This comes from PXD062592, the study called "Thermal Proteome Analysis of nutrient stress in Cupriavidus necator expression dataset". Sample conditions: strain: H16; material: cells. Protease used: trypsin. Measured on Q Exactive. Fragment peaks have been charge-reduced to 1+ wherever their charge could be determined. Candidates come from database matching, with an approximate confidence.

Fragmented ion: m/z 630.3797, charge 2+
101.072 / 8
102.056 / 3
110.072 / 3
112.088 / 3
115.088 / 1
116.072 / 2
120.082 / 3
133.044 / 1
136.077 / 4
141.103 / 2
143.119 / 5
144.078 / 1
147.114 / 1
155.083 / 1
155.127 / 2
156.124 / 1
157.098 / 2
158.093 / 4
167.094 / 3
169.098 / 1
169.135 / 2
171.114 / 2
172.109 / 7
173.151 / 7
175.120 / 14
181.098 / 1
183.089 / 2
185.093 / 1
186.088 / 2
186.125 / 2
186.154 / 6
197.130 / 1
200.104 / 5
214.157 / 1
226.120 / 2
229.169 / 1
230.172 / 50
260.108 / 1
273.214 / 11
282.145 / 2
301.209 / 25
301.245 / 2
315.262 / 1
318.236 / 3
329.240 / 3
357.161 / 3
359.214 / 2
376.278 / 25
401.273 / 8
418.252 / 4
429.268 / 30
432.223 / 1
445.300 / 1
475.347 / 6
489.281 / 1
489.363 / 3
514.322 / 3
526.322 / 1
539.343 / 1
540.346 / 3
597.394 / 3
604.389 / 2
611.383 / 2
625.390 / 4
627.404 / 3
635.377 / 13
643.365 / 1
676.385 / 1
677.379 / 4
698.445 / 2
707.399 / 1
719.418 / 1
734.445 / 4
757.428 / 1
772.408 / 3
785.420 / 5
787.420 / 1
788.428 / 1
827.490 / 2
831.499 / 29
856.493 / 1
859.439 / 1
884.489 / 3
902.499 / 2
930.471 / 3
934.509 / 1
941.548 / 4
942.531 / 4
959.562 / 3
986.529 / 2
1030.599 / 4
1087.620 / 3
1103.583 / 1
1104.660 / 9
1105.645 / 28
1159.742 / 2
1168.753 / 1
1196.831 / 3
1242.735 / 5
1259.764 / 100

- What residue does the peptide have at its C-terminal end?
  Residue: lysine (K).

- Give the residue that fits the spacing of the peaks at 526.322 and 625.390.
  The difference is 99.068, which corresponds to valine (V), residue mass 99.068.

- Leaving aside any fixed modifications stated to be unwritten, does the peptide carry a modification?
  Yes, this peptide has a TMT 6/10/11-plex tag on the N-terminus, carbamidomethylation on C5 and a TMT 6/10/11-plex tag on K7.

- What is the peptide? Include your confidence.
  [TMT6plex]-AQPVC[Carbamidomethyl]VK[TMT6plex]
Certainty: 0.99

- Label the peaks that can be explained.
  101.072 (Imm-Q) | 133.044 (Imm-C(cam)) | 230.172 (intact tag) | 273.214 (a1) | 301.209 (b1) | 357.161 (internal PVC[Carbamidomethyl]) | 359.214 (y4-NH3++) | 376.278 (y1) | 401.273 (a2) | 429.268 (b2) | 475.347 (y2) | 526.322 (b3) | 597.394 (a4) | 625.390 (b4) | 635.377 (y3) | 734.445 (y4) | 757.428 (a5) | 785.420 (b5) | 831.499 (y5) | 856.493 (a6) | 884.489 (b6) | 942.531 (y6-NH3) | 959.562 (y6) | 1259.764 (p)

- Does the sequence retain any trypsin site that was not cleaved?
  It has none.

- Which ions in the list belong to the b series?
  b1, b2, b3, b4, b5 and b6.